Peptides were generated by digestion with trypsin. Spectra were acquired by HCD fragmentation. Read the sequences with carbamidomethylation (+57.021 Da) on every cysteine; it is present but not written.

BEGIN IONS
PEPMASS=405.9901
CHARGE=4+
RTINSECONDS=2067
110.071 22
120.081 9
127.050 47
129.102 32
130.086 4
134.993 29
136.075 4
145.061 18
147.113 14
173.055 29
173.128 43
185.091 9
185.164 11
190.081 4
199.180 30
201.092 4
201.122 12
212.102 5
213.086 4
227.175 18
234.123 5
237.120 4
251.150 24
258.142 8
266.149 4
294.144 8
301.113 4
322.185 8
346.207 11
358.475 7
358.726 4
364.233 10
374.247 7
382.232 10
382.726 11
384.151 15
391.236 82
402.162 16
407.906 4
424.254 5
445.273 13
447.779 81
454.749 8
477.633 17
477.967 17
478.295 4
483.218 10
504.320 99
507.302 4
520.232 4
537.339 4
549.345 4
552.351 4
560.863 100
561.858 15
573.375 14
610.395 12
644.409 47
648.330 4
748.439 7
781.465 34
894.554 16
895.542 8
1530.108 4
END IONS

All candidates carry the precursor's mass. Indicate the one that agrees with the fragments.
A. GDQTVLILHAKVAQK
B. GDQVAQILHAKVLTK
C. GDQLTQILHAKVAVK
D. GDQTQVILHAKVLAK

Answer A: GDQTVLILHAKVAQK. Looking at matched b and y ions, we get 16 for A, 3 for B, 3 for C and 5 for D.

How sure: 99%
Assigned peaks: 110.071 = imm(H), 129.102 = y1-H2O, 130.086 = y1-NH3, 145.061 = a2, 147.113 = y1, 173.055 = b2, 173.128 = internal-TV-CO, 199.180 = internal-LI-CO, 201.122 = internal-TV, 227.175 = internal-LI, 251.150 = internal-LH, 258.142 = y2-NH3, 301.113 = b3, 322.185 = internal-LHA, 346.207 = y3, 364.233 = internal-ILH, 374.247 = y10+++, 382.726 = y7-NH3++, 384.151 = b4-H2O, 391.236 = y7++, 402.162 = b4, 445.273 = y4, 447.779 = y8++, 483.218 = b5-H2O, 504.320 = y9++, 552.351 = y10-NH3++, 560.863 = y10++, 573.375 = y5, 610.395 = y11++, 644.409 = y6, 781.465 = y7, 894.554 = y8